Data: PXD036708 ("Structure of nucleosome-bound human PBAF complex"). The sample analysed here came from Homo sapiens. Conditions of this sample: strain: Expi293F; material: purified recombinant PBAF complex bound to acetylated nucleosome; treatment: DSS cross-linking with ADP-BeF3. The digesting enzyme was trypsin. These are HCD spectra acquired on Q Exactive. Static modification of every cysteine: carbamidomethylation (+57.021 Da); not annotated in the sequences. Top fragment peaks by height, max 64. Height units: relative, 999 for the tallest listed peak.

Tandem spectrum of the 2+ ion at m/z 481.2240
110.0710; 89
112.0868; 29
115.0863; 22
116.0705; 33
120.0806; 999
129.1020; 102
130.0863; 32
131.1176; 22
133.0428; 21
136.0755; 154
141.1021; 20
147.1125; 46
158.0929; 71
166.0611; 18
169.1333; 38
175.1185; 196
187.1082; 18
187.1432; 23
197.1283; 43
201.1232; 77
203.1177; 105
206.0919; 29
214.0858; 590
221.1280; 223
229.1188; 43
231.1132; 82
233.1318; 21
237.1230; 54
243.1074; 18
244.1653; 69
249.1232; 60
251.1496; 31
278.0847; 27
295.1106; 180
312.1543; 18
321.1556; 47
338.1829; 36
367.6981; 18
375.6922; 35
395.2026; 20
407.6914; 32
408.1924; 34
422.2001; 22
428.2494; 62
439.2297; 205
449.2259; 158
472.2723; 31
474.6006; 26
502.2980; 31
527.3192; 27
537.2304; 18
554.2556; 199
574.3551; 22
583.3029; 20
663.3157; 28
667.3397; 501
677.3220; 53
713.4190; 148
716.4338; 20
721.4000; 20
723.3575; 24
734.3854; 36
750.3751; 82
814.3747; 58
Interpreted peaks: 175.1185: y1 | 338.1829: y2 | 439.2297: y3 | 554.2556: y4 | 667.3397: y5 | 814.3747: y6 | 407.6914: y6^2 | 295.1106: b2 | 408.1924: b3 | 158.0929: y1-NH3 | 321.1556: y2-NH3 | 422.2001: y3-NH3 | 537.2304: y4-NH3 | 750.3751: y6-CH4SO | 375.6922: y6-CH4SO^2 | 231.1132: b2-CH4SO | 449.2259: precursor-CH4SO^2 | 201.1232: int. ID-CO | 229.1188: int. ID | 112.0868: immonium R-NH3 | 120.0806: immonium F | 136.0755: immonium Y
First choice: FM(ox)IDTYR (very high, 99%)
PTMs: oxidation on M2
Calculated mass: 960.4375 Da
Backbone bonds with an ion: 6 of 6
Precursor neutral mass: 960.433 Da
Specificity: one end was not made by the enzyme
Residues whose order the peaks leave open: none